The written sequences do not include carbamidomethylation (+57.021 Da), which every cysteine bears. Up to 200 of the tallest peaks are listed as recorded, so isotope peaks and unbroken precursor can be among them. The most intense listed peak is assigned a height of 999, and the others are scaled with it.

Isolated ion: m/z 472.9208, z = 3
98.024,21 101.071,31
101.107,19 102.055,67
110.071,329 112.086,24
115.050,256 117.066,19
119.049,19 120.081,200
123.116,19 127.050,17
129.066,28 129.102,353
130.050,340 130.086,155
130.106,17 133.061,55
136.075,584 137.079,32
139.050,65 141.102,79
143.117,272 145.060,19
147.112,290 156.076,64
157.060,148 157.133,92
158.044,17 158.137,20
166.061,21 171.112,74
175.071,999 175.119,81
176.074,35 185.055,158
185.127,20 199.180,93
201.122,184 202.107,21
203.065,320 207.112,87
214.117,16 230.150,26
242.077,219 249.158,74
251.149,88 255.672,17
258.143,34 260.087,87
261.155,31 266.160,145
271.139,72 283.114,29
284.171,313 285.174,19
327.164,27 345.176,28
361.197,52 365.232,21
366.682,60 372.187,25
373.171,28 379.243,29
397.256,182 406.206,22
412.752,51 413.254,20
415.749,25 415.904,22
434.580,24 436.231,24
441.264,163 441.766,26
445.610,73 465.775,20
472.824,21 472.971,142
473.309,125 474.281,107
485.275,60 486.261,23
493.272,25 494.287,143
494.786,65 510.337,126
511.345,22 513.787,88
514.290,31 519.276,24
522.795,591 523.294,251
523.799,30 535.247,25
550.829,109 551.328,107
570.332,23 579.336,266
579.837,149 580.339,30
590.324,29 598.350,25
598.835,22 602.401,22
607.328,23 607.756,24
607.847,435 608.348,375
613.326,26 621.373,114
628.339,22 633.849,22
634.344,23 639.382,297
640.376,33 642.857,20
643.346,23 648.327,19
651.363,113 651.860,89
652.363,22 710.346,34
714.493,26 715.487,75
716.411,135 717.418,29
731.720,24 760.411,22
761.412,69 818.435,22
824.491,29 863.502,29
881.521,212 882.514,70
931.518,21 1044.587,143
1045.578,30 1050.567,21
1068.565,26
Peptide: DSGLYK[+114.0429]ELLHK
Confidence: 0.99
Runners-up: none
Elemental formula: C63H101N17O20
Calculated monoisotopic mass: 1415.7409 Da
Share of listed intensity explained: 66%
Bond coverage: 10 of 10
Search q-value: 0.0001
Protein match: Sodium-dependent phosphate transporter 1 (Slc20a1, Q61609)
Species: Mus musculus
Order not shown by the fragments: none
Ion assignments: 175.071 a2, 522.795 y7++, 136.075 immonium Y, 607.847 y9++, 608.348 y9++ iso1, 129.102 y1-H2O, 110.071 immonium H, 203.065 b2, 284.171 y2, 639.382 y5, 147.112 y1, 143.117 int(GL-CO), 579.336 y8++, 523.294 y7++ iso1, 242.077 b3-H2O, 881.521 y6, 397.256 y3, 441.264 y6++, 185.055 b2-H2O, 130.086 y1-NH3, 579.837 y8++ iso1, 266.160 y2-H2O, 1044.587 y7, 510.337 y4, 621.373 y5-H2O, 651.363 y10++, 651.860 y10++ iso1, 513.787 y7-H2O++, 251.149 int(LH), 260.087 b3, 171.112 int(GL), 102.055 immonium E, 176.074 a2 iso1, 258.143 int(SGL), 137.079 immonium Y iso1, 514.290 y7-H2O++ iso1, 580.339 y8++ iso2, 523.799 y7++ iso2, 379.243 y3-H2O, 863.502 y6-H2O, 345.176 a4, 373.171 b4, 441.766 y6++ iso1, 535.247 int(YK[+114.0429]E), 372.187 int(K[+114.0429]E), 493.272 int(ELLH), 598.350 int(K[+114.0429]ELL), 434.580 y10+++, 570.332 y8-H2O++, 652.363 y10++ iso2, 511.345 y4 iso1, 406.206 int(YK[+114.0429]), 101.107 immonium K, 117.066 int(SG-CO), 285.174 y2 iso1, 145.060 int(SG), 127.050 int(SG-H2O), 255.672 y4++, 130.106 y1-H2O iso1

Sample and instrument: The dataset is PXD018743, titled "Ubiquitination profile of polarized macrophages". The sample under study is from Mus musculus. Sample conditions: material: macrophages; treatment: lipopolysaccharide; extract: K-ε-GG ubiquitin remnant peptide enrichment. Digestion was done with trypsin. Precursors were fragmented using HCD; instrument: Q Exactive.